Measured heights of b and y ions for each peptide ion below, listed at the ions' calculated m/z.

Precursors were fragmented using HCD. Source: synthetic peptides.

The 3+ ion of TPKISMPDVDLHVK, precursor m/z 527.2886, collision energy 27
147.113	6 = y1
199.108	4 = b2
246.181	4 = y2
248.666	2 = y4 2+
306.179	2 = y5 2+
327.203	2 = b3
329.683	2 = b6 2+
355.713	13 = y6 2+
383.240	7 = y3
435.723	15 = b8 2+
440.287	5 = b4
461.753	100 = y8 2+
485.257	2 = b9 2+
496.324	12 = y4
611.351	43 = y5
627.332	1 = y11 2+
658.359	60 = b6
667.842	5 = b12 2+
710.420	28 = y6
717.376	5 = b13 2+
739.905	5 = y13 2+
825.446	27 = y7
870.439	26 = b8
922.499	43 = y8

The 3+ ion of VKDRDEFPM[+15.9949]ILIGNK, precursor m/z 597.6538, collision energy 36
147.113	34 = y1
228.171	5 = b2
261.156	30 = y2
307.666	4 = b5 2+
318.177	100 = y3
343.198	4 = b3
372.188	6 = b6 2+
431.261	82 = y4
445.722	24 = b7 2+
451.262	49 = y8 2+
494.248	40 = b8 2+
499.299	3 = b4
544.345	74 = y5
567.766	48 = b9 2+
614.326	25 = b5
624.308	17 = b10 2+
657.429	55 = y6
743.368	75 = b6
782.395	9 = y13 2+
804.465	18 = y7
846.443	16 = y14 2+
890.437	88 = b7
901.518	16 = y8
1134.525	14 = b9
1247.609	4 = b10

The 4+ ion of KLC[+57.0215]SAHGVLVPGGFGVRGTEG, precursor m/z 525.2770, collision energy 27
205.082	2 = y2
338.175	7 = y7 2+
349.176	2 = b6 2+
377.687	6 = b7 2+
388.218	1 = b11 3+
407.225	5 = b12 3+
411.709	12 = y8 2+
426.233	2 = b13 3+
427.221	22 = b8 2+
440.220	2 = y9 2+
475.255	2 = b14 3+
483.763	74 = b9 2+
494.262	1 = b15 3+
517.257	22 = y11 2+
519.252	7 = y5
533.297	100 = b10 2+
579.319	2 = b17 3+
581.824	2 = b11 2+
598.326	2 = b18 3+
610.334	10 = b12 2+
618.321	11 = y6
632.009	5 = b19 3+
638.845	54 = b13 2+
657.335	7 = y20 3+
675.023	2 = b20 3+
675.342	61 = y7
697.345	1 = b6
712.379	4 = b14 2+
740.890	5 = b15 2+
822.410	5 = y8
853.435	3 = b8
879.432	3 = y9
936.453	6 = y10
966.519	4 = b9
1065.587	17 = b10

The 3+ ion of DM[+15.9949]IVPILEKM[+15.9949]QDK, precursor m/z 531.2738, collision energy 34
147.113	16 = y1
262.140	6 = y2
263.070	78 = b2
333.168	5 = y5 2+
376.154	15 = b3
390.198	3 = y3
397.689	2 = y6 2+
454.231	8 = y7 2+
475.222	5 = b4
510.773	6 = y8 2+
537.234	8 = y4
559.300	100 = y9 2+
572.275	1 = b5
608.834	24 = y10 2+
794.371	9 = y6
907.455	14 = y7
1020.539	3 = y8
1117.592	5 = y9

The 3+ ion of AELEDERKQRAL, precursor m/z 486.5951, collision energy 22
201.087	22 = b2
314.171	2 = b3
386.251	1 = y6 2+
450.772	7 = y7 2+
486.243	52 = b8 2+
508.286	6 = y8 2+
572.807	25 = y9 2+
629.349	100 = y10 2+
693.870	12 = y11 2+

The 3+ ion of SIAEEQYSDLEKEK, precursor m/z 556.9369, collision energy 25
201.123	10 = b2
272.160	1 = b3
570.283	2 = y9 2+
634.804	7 = y10 2+
646.377	1 = y5
699.325	9 = y11 2+
734.844	100 = y12 2+
761.404	1 = y6
791.386	1 = y13 2+
848.436	4 = y7
1011.499	4 = y8
1139.558	1 = y9

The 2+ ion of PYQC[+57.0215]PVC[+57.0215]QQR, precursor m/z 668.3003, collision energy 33
175.119	15 = y1
261.123	28 = b2
389.182	30 = b3
394.198	6 = y6 2+
431.236	9 = y3
474.213	7 = y7 2+
549.213	9 = b4
591.267	13 = y4
690.335	10 = y5
787.388	100 = y6
947.419	67 = y7
1075.477	41 = y8
1238.541	17 = y9

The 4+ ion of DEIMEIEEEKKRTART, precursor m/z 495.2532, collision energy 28
120.066	3 = y1
245.077	46 = b2
358.161	6 = b3
416.562	2 = y10 3+
430.775	2 = y7 2+
454.256	15 = y11 3+
495.296	19 = y8 2+
497.270	21 = y12 3+
540.951	100 = y13 3+
559.817	10 = y9 2+
578.645	85 = y14 3+
621.660	1 = y15 3+
624.339	25 = y10 2+
680.881	32 = y11 2+
745.402	48 = y12 2+
810.922	18 = y13 2+

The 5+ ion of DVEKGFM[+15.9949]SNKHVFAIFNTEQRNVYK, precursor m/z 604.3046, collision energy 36
147.113	100 = y1
215.103	58 = b2
262.147	2 = y4 2+
310.176	78 = y2
344.145	10 = b3
404.227	20 = y6 2+
409.245	6 = y3
433.554	3 = y10 3+
463.559	2 = b12 3+
468.749	5 = y7 2+
471.249	2 = y11 3+
472.240	6 = b4
512.582	2 = b13 3+
519.272	23 = y8 2+
529.262	25 = b5
536.261	6 = b14 3+
576.294	48 = y9 2+
622.660	8 = y15 3+
645.301	21 = b11 2+
649.828	83 = y10 2+
676.330	10 = b6
679.389	10 = y5
694.835	20 = b12 2+
706.370	34 = y11 2+
732.383	7 = y18 3+
741.889	39 = y12 2+
768.369	5 = b13 2+
781.395	5 = y19 3+
803.888	14 = b14 2+
807.447	18 = y6
815.423	32 = y13 2+
832.409	4 = b21 3+
849.425	11 = y21 3+
860.430	8 = b15 2+
864.957	11 = y14 2+
870.424	5 = b22 3+
933.487	7 = y15 2+
936.490	10 = y7
1037.537	11 = y8
1151.580	9 = y9

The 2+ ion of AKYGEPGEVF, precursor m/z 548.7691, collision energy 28
166.086	100 = y1
200.139	14 = b2
265.155	33 = y2
352.174	1 = b7 2+
363.203	4 = b3
416.695	18 = b8 2+
420.224	3 = b4
466.230	8 = b9 2+
548.271	44 = y5
549.267	40 = b5
646.320	3 = b6
703.341	4 = b7
832.384	86 = b8
897.399	5 = y8
931.452	63 = b9

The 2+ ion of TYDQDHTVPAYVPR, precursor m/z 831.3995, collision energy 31
175.119	6 = y1
265.118	6 = b2
272.172	21 = y2
371.240	7 = y3
380.145	7 = b3
520.288	10 = y9 2+
534.303	4 = y4
577.801	3 = y10 2+
605.341	4 = y5
623.231	6 = b5
641.831	6 = y11 2+
699.344	19 = y12 2+
702.393	100 = y6
760.290	12 = b6
780.876	7 = y13 2+
801.462	31 = y7
861.337	16 = b7
902.509	37 = y8
960.406	16 = b8
1039.568	19 = y9
1128.496	2 = b10
1154.595	12 = y10
1291.559	2 = b11
1397.681	6 = y12

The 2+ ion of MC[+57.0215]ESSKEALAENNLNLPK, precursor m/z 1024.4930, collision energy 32
147.113	12 = y1
244.166	100 = y2
292.078	34 = b2
357.250	15 = y3
421.121	21 = b3
471.293	15 = y4
508.153	10 = b4
518.726	1 = b9 2+
584.377	4 = y5
595.185	4 = b5
618.765	3 = b11 2+
675.787	4 = b12 2+
698.420	4 = y6
723.280	6 = b6
727.404	3 = y13 2+
732.808	13 = b13 2+
789.350	6 = b14 2+
812.462	10 = y7
814.436	2 = y15 2+
846.372	2 = b15 2+
852.323	18 = b7
878.957	2 = y16 2+
902.914	4 = b16 2+
923.360	18 = b8
941.505	13 = y8
951.440	1 = b17 2+
958.973	5 = y17 2+
1012.542	27 = y9
1036.444	16 = b9
1107.481	10 = b10
1125.626	13 = y10
1196.663	18 = y11
1236.524	7 = b11
1325.706	17 = y12
1350.566	4 = b12
1453.801	6 = y13
1464.609	3 = b13
1540.833	4 = y14
1577.693	2 = b14
1627.865	3 = y15
1691.736	4 = b15
1756.908	2 = y16
1804.820	4 = b16

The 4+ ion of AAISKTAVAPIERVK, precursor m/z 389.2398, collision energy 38
143.081	41 = b2
147.113	15 = y1
246.181	7 = y2
247.825	2 = y6 3+
256.166	4 = b3
322.708	6 = y5 2+
343.198	14 = b4
371.235	91 = y6 2+
402.282	30 = y3
406.753	9 = y7 2+
456.287	3 = y8 2+
471.293	8 = b5
512.313	1 = b11 2+
531.325	78 = y4
542.330	1 = y10 2+
572.340	13 = b6
644.409	75 = y5
741.462	100 = y6
812.499	26 = y7
911.567	9 = y8
982.604	7 = y9
1083.652	7 = y10